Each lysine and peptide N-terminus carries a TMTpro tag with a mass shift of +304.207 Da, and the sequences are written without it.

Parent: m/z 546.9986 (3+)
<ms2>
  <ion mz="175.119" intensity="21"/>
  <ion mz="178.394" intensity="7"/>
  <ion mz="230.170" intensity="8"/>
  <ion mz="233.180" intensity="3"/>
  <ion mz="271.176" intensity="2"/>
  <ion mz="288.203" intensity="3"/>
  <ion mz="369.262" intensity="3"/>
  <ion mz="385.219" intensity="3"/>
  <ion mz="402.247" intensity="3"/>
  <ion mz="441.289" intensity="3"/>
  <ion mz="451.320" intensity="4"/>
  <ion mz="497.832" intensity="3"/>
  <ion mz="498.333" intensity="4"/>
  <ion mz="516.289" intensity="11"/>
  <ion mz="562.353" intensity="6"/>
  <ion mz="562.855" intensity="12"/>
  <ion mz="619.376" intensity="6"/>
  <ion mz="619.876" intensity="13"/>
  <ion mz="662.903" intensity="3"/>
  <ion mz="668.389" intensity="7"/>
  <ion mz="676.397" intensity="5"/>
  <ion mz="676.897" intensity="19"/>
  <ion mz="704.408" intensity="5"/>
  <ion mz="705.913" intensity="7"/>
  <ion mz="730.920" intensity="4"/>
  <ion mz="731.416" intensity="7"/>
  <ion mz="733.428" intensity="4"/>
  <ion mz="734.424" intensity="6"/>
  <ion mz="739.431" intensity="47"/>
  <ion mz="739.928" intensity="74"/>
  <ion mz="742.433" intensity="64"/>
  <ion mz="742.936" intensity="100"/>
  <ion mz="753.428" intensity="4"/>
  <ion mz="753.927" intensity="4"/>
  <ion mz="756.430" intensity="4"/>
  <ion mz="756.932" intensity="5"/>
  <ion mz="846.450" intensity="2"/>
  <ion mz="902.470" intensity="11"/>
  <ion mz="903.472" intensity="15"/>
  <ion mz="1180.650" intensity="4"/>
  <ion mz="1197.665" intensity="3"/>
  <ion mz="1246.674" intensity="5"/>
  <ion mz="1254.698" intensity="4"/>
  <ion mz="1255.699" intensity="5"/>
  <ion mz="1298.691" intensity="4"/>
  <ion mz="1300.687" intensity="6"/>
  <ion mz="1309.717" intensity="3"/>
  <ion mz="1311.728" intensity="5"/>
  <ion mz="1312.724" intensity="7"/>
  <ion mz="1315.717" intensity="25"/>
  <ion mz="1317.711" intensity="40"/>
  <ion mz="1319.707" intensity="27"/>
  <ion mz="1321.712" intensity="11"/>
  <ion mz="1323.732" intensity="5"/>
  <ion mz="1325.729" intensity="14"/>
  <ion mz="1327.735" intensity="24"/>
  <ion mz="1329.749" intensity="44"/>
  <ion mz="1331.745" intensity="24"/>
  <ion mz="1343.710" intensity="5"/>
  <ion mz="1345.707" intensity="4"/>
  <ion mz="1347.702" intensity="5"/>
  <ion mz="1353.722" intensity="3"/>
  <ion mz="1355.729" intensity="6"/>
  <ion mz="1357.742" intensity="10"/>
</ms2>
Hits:
1. KGSLENNIR (90%)
Precursor error: +1.8 ppm | Cleavages seen: 7 of 8 | Protein: Large ribosomal subunit protein uL16 (RPL10, P41805) | Position in protein: 203-211 | Protein's organism: Saccharomyces cerevisiae
Peak annotations: y1 (175.119) | y2-17 (271.176) | y2 (288.203) | b1^2 (369.262) | y3-17 (385.219) | y3 (402.247) | b3^2 (441.289) | b4^2 (497.832) | y4 (516.289) | b5^2 (562.353) | b6^2 (619.376) | b7^2 (676.397) | y8 (902.470)

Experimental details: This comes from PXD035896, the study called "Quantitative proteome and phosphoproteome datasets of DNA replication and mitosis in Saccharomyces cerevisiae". The material is from Saccharomyces cerevisiae. Digestion was done with trypsin. Fragmentation: HCD.